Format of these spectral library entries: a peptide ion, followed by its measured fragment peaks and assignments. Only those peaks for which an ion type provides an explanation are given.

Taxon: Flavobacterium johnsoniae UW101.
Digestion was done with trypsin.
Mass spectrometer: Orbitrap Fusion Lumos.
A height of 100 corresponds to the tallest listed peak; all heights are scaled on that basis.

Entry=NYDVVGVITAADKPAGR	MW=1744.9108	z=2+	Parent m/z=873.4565
m/z;Relative intensity;Annotation
175.118;24;y1
250.117;40;a2
278.112;64;b2
279.097;16;internal YD
393.138;64;b3
400.228;45;y4
492.206;16;b4
528.322;100;y5
714.386;20;y7
785.422;17;y8
886.467;41;y9
999.551;61;y10
1098.621;16;y11
1155.638;67;y12
1254.706;43;y13
$$$$
Match confidence: confident, 99%

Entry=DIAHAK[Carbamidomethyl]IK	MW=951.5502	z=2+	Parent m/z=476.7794
m/z;Relative intensity;Annotation
110.070;19;Imm-H
129.101;24;y1-H2O
130.085;16;y1-NH3
147.112;23;y1
201.122;100;a2
209.102;30;internal AH
229.117;35;b2
260.195;12;y2
280.139;6;internal AHA
327.206;34;y5++
362.724;38;y6++
370.243;7;internal AK[Carbamidomethyl]I
394.218;7;internal HAK[Carbamidomethyl]
409.217;7;a4
419.267;11;y7++
437.213;7;b4
445.312;13;y3
507.302;7;internal HAK[Carbamidomethyl]I
508.249;7;b5
516.348;44;y4
653.407;38;y5
724.443;46;y6
806.444;7;b7
$$$$
Match confidence: probable, 90%